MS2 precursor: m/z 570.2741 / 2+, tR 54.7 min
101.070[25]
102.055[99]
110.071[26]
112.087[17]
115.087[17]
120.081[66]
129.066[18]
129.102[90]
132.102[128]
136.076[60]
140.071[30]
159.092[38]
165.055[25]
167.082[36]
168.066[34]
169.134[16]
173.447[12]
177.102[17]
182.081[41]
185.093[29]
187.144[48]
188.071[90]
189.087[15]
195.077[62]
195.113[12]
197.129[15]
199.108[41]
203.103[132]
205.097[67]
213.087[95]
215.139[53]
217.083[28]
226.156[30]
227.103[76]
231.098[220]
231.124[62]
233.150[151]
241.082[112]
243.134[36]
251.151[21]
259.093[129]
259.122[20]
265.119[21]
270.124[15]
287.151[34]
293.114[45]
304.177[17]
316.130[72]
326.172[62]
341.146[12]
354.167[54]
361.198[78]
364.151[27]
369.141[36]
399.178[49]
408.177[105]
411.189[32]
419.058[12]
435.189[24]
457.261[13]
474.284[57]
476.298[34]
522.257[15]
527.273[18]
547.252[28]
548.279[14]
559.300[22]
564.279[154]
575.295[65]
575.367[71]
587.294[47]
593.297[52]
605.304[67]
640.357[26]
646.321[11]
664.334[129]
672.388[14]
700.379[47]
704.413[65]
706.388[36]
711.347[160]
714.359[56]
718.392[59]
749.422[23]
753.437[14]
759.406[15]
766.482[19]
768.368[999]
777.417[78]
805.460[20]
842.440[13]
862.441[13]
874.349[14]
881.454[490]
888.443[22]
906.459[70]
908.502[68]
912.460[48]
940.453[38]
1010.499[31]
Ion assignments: 182.081 = y1+ | 408.177 = y3+ | 564.279 = y4+ | 711.347 = y5+ | 768.368 = y6+ | 881.454 = y7+ | 1010.499 = y8+ | 259.093 = b2+ | 293.114 = y2-H2O+ | 547.252 = y4-NH3+ | 241.082 = b2-H2O+ | 354.167 = b3-H2O+ | 411.189 = b4-H2O+ | 714.359 = b6-H2O+ | 940.453 = b8-H2O+ | 102.055 = a1+ | 231.098 = a2+ | 177.102 = internal GF-CO | 199.108 = internal PE-CO | 205.097 = internal GF | 215.139 = internal EL-CO | 227.103 = internal PE | 243.134 = internal EL | 304.177 = internal FR | 361.198 = internal GFR | 474.284 = internal LGFR | 112.087 = R-NH3 immonium | 120.081 = F immonium | 136.076 = Y immonium
Top hit: EELGFRPEY
How sure: very high
Alternative assignments: nothing close
Formula: C52H74N12O17
Theoretical neutral mass: 1138.5295 Da
Intensity explained: 54%
Protein match: Poly [ADP-ribose] polymerase 1 (PARP1, P09874)
Position in protein: 168-176
Organism: Homo sapiens
Precursor neutral mass: 1138.534 Da

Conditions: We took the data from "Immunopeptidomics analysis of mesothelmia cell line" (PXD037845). Derived from Homo sapiens. The analysis was done without digesting the sample with a protease. Instrument: Orbitrap Fusion.